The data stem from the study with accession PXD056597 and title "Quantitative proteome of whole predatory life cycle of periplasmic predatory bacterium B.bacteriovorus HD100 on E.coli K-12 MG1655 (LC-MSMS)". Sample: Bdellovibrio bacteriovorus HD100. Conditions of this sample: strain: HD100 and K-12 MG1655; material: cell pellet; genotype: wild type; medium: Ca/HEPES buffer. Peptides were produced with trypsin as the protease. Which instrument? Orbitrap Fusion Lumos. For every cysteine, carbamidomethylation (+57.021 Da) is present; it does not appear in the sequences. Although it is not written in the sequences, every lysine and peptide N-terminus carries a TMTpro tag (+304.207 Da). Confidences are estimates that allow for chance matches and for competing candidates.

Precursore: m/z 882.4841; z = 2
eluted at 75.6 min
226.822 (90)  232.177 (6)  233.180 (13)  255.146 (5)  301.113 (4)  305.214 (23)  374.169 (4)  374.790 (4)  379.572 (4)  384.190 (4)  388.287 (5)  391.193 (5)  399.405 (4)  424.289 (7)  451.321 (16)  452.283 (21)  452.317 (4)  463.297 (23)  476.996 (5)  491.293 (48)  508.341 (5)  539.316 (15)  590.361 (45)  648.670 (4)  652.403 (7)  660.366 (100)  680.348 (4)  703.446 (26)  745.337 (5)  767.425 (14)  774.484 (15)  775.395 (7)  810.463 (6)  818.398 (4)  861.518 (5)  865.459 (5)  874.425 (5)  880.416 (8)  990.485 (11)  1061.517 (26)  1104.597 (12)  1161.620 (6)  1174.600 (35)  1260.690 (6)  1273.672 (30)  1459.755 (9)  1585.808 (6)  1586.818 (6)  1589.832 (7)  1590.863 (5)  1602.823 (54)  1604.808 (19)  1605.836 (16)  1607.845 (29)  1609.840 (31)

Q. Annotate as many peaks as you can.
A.
- y3 +TDR, 391.193
- y6 +GVI, 660.366
- y7 +D, 775.395
- y10 +SGA, 990.485
- y11 +A, 1061.517
- y12 +I, 1174.600
- y13 +V, 1273.672
- b1 +W, 491.293
- b2 +V, 590.361
- b3 +I, 703.446
- b4 +A, 774.484
- b5 +S, 861.518
- b8 +GAD, 1104.597
- b9 +G, 1161.620
- b10 +V, 1260.690
- y3-NH3, 374.169
- a1, 463.297
- internal GADG, 301.113
- intact tag, 305.214

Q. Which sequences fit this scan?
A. WVIASGADGVITDR (prob. 0.99)

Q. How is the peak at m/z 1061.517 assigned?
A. At m/z 1061.517: y11, corresponding to the last 11 residues (ASGADGVITDR), charge 1+.

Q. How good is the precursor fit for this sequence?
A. m/z calculated: 882.4842. Resulting error: -0.1 ppm.